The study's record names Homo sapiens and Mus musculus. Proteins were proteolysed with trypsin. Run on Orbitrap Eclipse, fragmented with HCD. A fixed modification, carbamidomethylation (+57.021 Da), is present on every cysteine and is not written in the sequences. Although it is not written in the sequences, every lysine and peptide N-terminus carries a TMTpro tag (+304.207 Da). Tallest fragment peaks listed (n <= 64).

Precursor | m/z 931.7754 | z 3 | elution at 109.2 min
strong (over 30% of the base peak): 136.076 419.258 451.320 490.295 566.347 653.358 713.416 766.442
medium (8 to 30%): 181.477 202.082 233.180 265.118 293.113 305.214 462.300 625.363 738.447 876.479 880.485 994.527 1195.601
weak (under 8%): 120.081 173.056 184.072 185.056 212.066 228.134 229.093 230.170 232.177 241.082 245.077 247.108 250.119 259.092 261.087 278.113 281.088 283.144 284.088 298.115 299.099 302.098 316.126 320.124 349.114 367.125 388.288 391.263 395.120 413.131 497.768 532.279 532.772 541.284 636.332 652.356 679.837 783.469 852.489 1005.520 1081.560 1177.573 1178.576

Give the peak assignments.
y1 +K 451.320, y2 +D 566.347, y3 +F 713.416, y4 +Y 876.479, y5 +E 1005.520, y7 +GD 1177.573, b1 +N 419.258, b2 +A 490.295, b3 +Y 653.358, b4 +L 766.442, b5 +N 880.485, b6 +N 994.527, b7 +S 1081.560, b8 +N 1195.601, b3-17 636.332, b8-17 1178.576, a1 391.263, a2 462.300, a3 625.363, a4 738.447, a5 852.489, GD internal 173.056, NS-18 internal 184.072, NS internal 202.082, LN internal 228.134, NN internal 229.093, EE-18 internal 241.082, DE internal 245.077, NY-28 internal 250.119, EE internal 259.092, YE-28 internal 265.118, NY internal 278.113, EGD-18 internal 284.088, YE internal 293.113, NNS-18 internal 298.115, EGD internal 302.098, NNS internal 316.126, imm. F 120.081, imm. Y 136.076, tag ion 305.214

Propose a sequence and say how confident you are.
NAYLNNSNYEEGDEYFDK
Conf.: 99%
Other candidates: none close

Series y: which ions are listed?
y1, y2, y3, y4, y5 and y7.

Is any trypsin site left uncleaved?
Zero missed sites.